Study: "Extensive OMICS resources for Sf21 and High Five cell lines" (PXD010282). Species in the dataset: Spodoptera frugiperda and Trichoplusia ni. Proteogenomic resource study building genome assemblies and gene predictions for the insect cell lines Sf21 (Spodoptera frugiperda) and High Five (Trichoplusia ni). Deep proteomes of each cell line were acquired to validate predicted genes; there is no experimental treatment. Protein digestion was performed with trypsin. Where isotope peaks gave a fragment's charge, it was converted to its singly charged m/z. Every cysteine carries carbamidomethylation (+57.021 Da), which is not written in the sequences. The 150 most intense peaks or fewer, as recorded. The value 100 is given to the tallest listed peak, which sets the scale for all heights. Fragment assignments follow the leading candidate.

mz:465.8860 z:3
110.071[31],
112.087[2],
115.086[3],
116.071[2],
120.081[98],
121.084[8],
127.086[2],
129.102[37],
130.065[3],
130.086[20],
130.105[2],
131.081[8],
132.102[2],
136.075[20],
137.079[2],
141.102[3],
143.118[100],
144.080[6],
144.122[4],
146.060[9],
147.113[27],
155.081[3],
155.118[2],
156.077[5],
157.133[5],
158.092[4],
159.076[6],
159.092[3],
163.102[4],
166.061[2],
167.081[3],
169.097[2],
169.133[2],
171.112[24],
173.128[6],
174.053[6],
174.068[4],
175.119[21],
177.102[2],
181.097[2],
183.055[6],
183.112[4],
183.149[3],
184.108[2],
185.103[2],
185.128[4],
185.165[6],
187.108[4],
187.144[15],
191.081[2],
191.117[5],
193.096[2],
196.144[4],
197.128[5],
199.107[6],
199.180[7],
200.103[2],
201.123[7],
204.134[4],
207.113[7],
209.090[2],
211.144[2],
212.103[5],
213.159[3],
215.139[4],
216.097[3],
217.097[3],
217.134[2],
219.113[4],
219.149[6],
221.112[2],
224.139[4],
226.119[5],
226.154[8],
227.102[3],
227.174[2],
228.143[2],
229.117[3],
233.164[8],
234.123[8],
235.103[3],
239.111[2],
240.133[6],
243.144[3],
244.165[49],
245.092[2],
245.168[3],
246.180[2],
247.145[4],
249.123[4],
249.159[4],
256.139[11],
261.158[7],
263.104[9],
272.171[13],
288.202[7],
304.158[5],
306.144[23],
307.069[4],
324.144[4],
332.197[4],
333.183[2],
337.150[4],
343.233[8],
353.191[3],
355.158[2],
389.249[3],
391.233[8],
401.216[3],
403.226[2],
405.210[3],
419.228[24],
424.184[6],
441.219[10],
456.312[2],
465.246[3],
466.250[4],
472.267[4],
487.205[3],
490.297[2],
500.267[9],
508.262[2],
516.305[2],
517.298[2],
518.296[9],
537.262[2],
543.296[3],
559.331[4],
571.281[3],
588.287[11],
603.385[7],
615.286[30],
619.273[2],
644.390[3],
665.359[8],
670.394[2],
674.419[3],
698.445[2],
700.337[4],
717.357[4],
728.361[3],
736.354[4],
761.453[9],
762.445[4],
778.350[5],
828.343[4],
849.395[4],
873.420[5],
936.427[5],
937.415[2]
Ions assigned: 175.119 [y1], 304.158 [y2], 441.219 [y3], 221.112 [y3²⁺], 588.287 [y4], 778.350 [y5], 849.395 [y6], 936.427 [y7], 199.107 [b2], 158.092 [y1-NH3], 181.097 [b2-H2O], 937.415 [b8-H2O], 171.112 [a2], 306.144 [FSA internal], 110.071 [imm H], 112.087 [imm R-NH3], 120.081 [imm F], 159.092 [imm W], 121.084 [imm F isotope]
Likeliest peptide: TPNFSAW[Trp->Kynurenin]FHER
Certainty: 75%
Competing matches: other (25%)
Measured neutral mass: 1394.636 Da